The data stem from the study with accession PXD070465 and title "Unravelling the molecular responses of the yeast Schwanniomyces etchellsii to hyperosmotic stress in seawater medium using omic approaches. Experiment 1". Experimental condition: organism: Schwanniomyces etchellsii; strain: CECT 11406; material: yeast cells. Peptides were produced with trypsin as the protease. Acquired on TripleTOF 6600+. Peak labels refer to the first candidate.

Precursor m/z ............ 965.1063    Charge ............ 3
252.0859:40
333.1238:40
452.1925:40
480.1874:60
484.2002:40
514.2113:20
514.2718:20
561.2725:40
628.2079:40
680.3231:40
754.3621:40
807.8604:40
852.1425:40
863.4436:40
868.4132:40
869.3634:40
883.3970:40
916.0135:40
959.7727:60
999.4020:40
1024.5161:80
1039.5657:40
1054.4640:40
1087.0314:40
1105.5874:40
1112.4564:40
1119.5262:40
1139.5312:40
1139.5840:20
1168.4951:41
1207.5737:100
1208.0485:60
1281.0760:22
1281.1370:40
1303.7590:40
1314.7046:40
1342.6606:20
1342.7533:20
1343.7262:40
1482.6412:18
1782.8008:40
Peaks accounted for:
ion	m/z
y22++	1207.5737
y9	1024.5161
b4	480.1874
b10	1168.4951
b3	333.1238
a4	452.1925
y10-H2O++	561.2725
y7	868.4132
b7	869.3634
y17-NH3++	883.3970
y10	1139.5312
y17	1782.8008
y23++	1281.0760
Call: M[+15.9949]GQFLEM[+15.9949]EIGITGGEEDGVNNEHVQK
Confidence: 0.90
Other contenders: -
Theoretical neutral mass: 2892.2906 Da; Cleavages seen: 8 of 25; Precursor neutral mass: 2892.297 Da; Order not fixed by the main ion series: M1-Q3, L5-M7, E8-I9, I11-E16, G18-V19, N20-K26